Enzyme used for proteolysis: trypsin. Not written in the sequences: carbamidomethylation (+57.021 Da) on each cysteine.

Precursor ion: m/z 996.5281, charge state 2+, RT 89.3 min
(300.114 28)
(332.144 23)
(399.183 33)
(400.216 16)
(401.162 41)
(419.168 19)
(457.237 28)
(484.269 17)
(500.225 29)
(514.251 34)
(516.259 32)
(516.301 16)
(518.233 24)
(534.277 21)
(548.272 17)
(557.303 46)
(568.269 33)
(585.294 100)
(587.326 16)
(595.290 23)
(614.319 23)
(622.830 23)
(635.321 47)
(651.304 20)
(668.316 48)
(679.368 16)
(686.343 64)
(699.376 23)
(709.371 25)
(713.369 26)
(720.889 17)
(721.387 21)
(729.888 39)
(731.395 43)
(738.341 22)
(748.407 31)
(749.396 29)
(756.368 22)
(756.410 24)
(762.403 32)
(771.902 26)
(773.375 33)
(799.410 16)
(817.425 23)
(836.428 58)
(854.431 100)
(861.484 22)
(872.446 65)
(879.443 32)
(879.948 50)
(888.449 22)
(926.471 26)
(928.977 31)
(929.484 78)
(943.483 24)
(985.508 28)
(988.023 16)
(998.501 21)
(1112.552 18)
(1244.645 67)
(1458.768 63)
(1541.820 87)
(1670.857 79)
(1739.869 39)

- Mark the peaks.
  534.28 -> y5, 635.32 -> y6 +T, 748.41 -> y7 +L, 861.48 -> y8 +L, 400.22 -> b4, 514.25 -> b5 +N, 585.29 -> b6 +A, 686.34 -> b7 +T, 773.38 -> b8 +S, 872.45 -> b9 +V, 943.48 -> b10 +A, 1244.65 -> b13 +STL, 1458.77 -> b15 +LT, 516.26 -> y5-H2O, 568.27 -> b6-NH3, 854.43 -> b9-H2O, 1541.82 -> b16-H2O, 1670.86 -> b17-H2O, 557.30 -> a6, 988.02 -> p-NH3²⁺, 332.14 -> TTE internal

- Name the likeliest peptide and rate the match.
  SALQNATSVASTLLTTESVV
How sure: near certain, 99%
Other contenders: none in contention

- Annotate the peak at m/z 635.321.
  It is y6 at m/z 635.321: the last 6 residues (TTESVV), charge 1+.

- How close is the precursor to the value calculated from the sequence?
  The m/z calculates to 996.5284, so the error is -0.3 ppm.

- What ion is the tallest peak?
  The annotation at m/z 854.431 is b9-H2O, which stands for the first 9 residues (SALQNATSV), charge 1+ after loss of water.